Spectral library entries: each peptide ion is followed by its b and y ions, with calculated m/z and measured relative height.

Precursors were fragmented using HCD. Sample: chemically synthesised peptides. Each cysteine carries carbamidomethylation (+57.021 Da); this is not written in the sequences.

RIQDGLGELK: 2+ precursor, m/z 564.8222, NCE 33
147.113 → 35 (y1)
260.197 → 34 (y2)
270.192 → 1 (b2)
285.653 → 1 (b5(2+))
342.195 → 2 (b6(2+))
370.706 → 3 (b7(2+))
389.239 → 1 (y3)
398.251 → 3 (b3)
435.227 → 1 (b8(2+))
446.261 → 5 (y4)
513.278 → 32 (b4)
559.345 → 1 (y5)
570.299 → 12 (b5)
616.366 → 13 (y6)
683.383 → 14 (b6)
731.393 → 2 (y7)
740.405 → 26 (b7)
859.452 → 1 (y8)
869.448 → 100 (b8)
972.536 → 1 (y9)
982.532 → 23 (b9)

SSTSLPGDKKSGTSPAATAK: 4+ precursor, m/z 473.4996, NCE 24
147.113 → 3 (y1)
175.071 → 32 (b2)
195.621 → 1 (y4(2+))
218.150 → 1 (y2)
276.119 → 2 (b3)
279.666 → 22 (y6(2+))
319.198 → 2 (y3)
323.182 → 3 (y7(2+))
363.151 → 1 (b4)
382.887 → 1 (y12(3+))
390.235 → 7 (y4)
421.230 → 3 (y13(3+))
445.225 → 1 (b14(3+))
445.733 → 1 (y10(2+))
461.272 → 6 (y5)
472.588 → 44 (y15(3+))
476.235 → 1 (b5)
477.576 → 1 (b15(3+))
501.255 → 1 (b16(3+))
501.267 → 1 (b10(2+))
509.780 → 1 (y11(2+))
510.283 → 14 (y16(3+))
539.293 → 23 (y17(3+))
558.325 → 13 (y6)
572.976 → 100 (y18(3+))
573.828 → 3 (y12(2+))
601.986 → 24 (y19(3+))
623.817 → 1 (b13(2+))
631.341 → 1 (y13(2+))
645.357 → 2 (y7)
659.852 → 3 (y14(2+))
667.333 → 1 (b14(2+))
708.378 → 47 (y15(2+))
746.404 → 1 (y8)
764.920 → 3 (y16(2+))
786.897 → 1 (b17(2+))
803.426 → 1 (y9)
808.436 → 3 (y17(2+))
890.458 → 1 (y10)
1018.553 → 1 (y11)

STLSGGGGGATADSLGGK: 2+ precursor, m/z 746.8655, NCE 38
147.113 → 28 (y1)
189.087 → 71 (b2)
204.134 → 32 (y2)
261.156 → 100 (y3)
302.171 → 15 (b3)
374.240 → 40 (y4)
389.203 → 10 (b4)
461.272 → 92 (y5)
576.299 → 53 (y6)
647.336 → 52 (y7)
748.384 → 58 (y8)
819.421 → 18 (y9)
876.442 → 23 (y10)
933.464 → 34 (y11)
990.485 → 32 (y12)
1047.506 → 26 (y13)
1104.528 → 49 (y14)
1191.560 → 38 (y15)

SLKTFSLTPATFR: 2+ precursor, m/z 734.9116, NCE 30
175.119 → 24 (y1)
201.123 → 7 (b2)
329.218 → 11 (b3)
430.266 → 30 (b4)
577.334 → 16 (b5)
591.325 → 45 (y5)
634.854 → 63 (y11(2+))
664.366 → 6 (b6)
691.396 → 2 (y12(2+))
692.373 → 39 (y6)
777.451 → 5 (b7)
805.457 → 29 (y7)
878.498 → 6 (b8)
892.489 → 70 (y8)
1039.557 → 85 (y9)
1140.605 → 100 (y10)
1268.700 → 9 (y11)
1294.704 → 2 (b12)

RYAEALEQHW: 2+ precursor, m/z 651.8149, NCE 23
205.097 → 4 (y1)
342.156 → 29 (y2)
391.209 → 1 (b3)
417.211 → 2 (b7(2+))
470.215 → 9 (y3)
481.241 → 1 (b8(2+))
520.251 → 4 (b4)
549.770 → 100 (b9(2+))
591.289 → 3 (b5)
599.257 → 6 (y4)
704.373 → 10 (b6)
712.341 → 2 (y5)
833.415 → 25 (b7)
961.474 → 56 (b8)
1098.533 → 7 (b9)
1146.521 → 2 (y9)

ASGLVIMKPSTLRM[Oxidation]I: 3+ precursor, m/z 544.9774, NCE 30
132.102 → 5 (y1)
159.076 → 23 (b2)
216.098 → 11 (b3)
279.137 → 1 (y2)
329.182 → 22 (b4)
417.231 → 16 (y7(2+))
428.250 → 10 (b5)
435.238 → 2 (y3)
481.279 → 29 (y8(2+))
541.334 → 2 (b6)
546.799 → 25 (y9(2+))
548.323 → 1 (y4)
603.341 → 67 (y10(2+))
649.370 → 3 (y5)
652.875 → 100 (y11(2+))
677.897 → 2 (b13(2+))
709.417 → 9 (y12(2+))
736.402 → 5 (y6)
737.928 → 56 (y13(2+))
781.444 → 24 (y14(2+))
833.455 → 94 (y7)
961.550 → 10 (y8)
1092.590 → 9 (y9)
1205.674 → 3 (y10)

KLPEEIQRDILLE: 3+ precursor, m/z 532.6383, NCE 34
148.060 → 100 (y1)
242.186 → 14 (b2)
261.145 → 33 (y2)
339.239 → 1 (b3)
374.229 → 1 (y3)
468.282 → 1 (b4)
497.788 → 1 (b8(2+))
555.301 → 36 (b9(2+))
597.324 → 2 (b5)
611.843 → 48 (b10(2+))
668.385 → 38 (b11(2+))
710.408 → 1 (b6)
724.927 → 4 (b12(2+))
758.441 → 1 (y6)
886.499 → 1 (y7)
1109.595 → 1 (b9)
1222.679 → 1 (b10)
1335.763 → 1 (b11)

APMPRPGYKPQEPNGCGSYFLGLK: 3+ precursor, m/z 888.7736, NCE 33
147.113 → 55 (y1)
169.097 → 52 (b2)
260.197 → 26 (y2)
300.138 → 8 (b3)
317.218 → 68 (y3)
430.302 → 31 (y4)
548.292 → 9 (b10(2+))
553.292 → 32 (b5)
577.371 → 25 (y5)
656.821 → 28 (y12(2+))
676.843 → 39 (b12(2+))
782.390 → 13 (b14(2+))
827.466 → 12 (y7)
833.898 → 10 (y15(2+))
870.429 → 36 (b8)
884.488 → 22 (y8)
962.943 → 15 (b18(2+))
998.524 → 100 (b9)
1044.475 → 25 (b19(2+))
1056.515 → 11 (y19(2+))
1101.540 → 38 (y10)
1118.009 → 18 (b20(2+))
1203.062 → 15 (b22(2+))
1215.583 → 20 (y11)
1223.635 → 12 (b11)
1312.635 → 90 (y12)
1352.678 → 41 (b12)
1441.678 → 12 (y13)